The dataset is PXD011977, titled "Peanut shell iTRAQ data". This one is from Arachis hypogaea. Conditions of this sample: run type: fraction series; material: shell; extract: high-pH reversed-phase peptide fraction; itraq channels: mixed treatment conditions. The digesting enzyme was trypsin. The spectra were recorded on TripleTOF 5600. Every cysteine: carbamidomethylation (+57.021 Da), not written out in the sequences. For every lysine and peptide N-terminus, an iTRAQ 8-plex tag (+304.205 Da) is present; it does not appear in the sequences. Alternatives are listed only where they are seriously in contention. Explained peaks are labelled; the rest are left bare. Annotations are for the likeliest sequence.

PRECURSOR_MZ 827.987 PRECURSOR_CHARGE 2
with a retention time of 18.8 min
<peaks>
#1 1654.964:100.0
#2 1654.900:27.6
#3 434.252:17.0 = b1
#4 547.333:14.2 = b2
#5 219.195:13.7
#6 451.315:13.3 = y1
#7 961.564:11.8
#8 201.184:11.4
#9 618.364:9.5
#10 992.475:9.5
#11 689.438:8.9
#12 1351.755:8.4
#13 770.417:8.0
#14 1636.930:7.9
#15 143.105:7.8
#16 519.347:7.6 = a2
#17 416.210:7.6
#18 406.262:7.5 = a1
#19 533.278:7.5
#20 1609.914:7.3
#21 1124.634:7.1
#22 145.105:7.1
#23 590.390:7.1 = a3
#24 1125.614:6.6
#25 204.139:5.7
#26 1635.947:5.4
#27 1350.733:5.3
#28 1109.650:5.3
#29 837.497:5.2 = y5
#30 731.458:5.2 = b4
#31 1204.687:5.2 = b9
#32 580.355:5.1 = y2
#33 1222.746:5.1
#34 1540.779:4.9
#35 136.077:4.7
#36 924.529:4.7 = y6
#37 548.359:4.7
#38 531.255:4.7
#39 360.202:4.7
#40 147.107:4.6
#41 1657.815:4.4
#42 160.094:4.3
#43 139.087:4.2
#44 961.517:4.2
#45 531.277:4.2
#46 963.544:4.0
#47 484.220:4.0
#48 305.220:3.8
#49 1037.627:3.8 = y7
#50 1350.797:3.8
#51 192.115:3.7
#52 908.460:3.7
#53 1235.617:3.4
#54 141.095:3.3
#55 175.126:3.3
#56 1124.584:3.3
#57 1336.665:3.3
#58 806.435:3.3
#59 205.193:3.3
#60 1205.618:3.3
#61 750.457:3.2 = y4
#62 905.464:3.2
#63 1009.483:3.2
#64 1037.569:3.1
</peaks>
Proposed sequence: ELALSSGIEK
Match confidence: confident, 99%
Formula: C59[13C]14H127N17[15N]2O23
Residues whose order the peaks leave open: G7-I8